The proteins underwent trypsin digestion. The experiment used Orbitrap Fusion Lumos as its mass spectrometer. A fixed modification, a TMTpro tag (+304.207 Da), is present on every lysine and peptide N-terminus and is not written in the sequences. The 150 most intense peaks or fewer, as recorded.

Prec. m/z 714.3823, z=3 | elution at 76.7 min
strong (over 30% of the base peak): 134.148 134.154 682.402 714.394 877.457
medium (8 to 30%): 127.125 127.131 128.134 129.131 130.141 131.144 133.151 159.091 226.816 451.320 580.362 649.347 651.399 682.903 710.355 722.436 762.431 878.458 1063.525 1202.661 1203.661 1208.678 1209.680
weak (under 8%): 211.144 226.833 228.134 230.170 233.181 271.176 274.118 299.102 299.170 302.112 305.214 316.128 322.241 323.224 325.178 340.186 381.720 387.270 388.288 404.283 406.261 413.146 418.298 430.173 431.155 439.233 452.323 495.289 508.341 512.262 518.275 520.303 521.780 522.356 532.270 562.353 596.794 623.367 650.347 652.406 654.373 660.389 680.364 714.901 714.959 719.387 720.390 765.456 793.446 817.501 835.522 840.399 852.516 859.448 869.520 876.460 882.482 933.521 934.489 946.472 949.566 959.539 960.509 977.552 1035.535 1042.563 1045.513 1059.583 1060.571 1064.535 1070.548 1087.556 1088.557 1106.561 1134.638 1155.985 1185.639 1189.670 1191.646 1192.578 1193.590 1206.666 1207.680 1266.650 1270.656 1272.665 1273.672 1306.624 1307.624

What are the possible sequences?
TGGELDWENLAAEK
Posterior probability: 99%

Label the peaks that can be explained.
tag reporter (127.125) | tag reporter (127.131) | tag reporter (128.134) | tag reporter (129.131) | tag reporter (130.141) | tag reporter (131.144) | tag reporter (133.151) | tag reporter (134.148) | tag reporter (134.154) | imm W (159.091) | int(NL) (228.134) | int(DW-28) (274.118) | int(NLA) (299.170) | int(DW) (302.112) | cleaved tag (305.214) | int(WE) (316.128) | b1 (406.261) | int(DWE-18) (413.146) | int(WEN) (430.173) | int(DWE) (431.155) | y1 (451.320) | y1 M+1 (452.323) | b3 (520.303) | y2-18 (562.353) | y2 (580.362) | b4 (649.347) | b4 M+1 (650.347) | y3 (651.399) | y3 M+1 (652.406) | y4 (722.436) | b5 (762.431) | y5 (835.522) | b6-18 (859.448) | b6 (877.457) | b6 M+1 (878.458) | y6 (949.566) | b8 (1192.578) | b8 M+1 (1193.590) | b9 (1306.624) | b9 M+1 (1307.624)

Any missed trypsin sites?
No site was missed.

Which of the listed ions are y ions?
y1, y2, y3, y4, y5 and y6.

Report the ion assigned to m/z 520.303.
Ion: b3. m/z: 520.303. Corresponds to the first 3 residues (TGG), charge 1+.

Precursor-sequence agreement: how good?
Error -2.2 ppm vs. calculated m/z 714.3839.